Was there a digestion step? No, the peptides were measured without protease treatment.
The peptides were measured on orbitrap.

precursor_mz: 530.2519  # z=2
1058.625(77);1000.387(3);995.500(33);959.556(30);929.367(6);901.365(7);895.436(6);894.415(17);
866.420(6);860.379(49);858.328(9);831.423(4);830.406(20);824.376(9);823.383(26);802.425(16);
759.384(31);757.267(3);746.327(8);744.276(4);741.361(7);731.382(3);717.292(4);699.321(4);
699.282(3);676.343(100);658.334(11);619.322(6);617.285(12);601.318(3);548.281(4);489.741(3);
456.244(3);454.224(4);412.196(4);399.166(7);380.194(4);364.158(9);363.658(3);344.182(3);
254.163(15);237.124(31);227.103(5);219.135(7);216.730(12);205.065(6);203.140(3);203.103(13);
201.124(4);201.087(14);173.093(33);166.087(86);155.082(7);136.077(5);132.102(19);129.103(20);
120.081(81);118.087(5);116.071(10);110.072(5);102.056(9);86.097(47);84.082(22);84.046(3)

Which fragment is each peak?
166.087 -> y1; 237.124 -> y2; 548.281 -> b6; 619.322 -> b7; 676.343 -> b8; 823.383 -> b9; 412.196 -> b9++; 894.415 -> b10; 658.334 -> b8-H2O; 759.384 -> b9-CH4SO; 866.420 -> a10; 84.082 -> imm K-NH3; 120.081 -> imm F

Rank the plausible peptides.
1. KGFGGTAGM[Oxidation]AF (secure, 99%)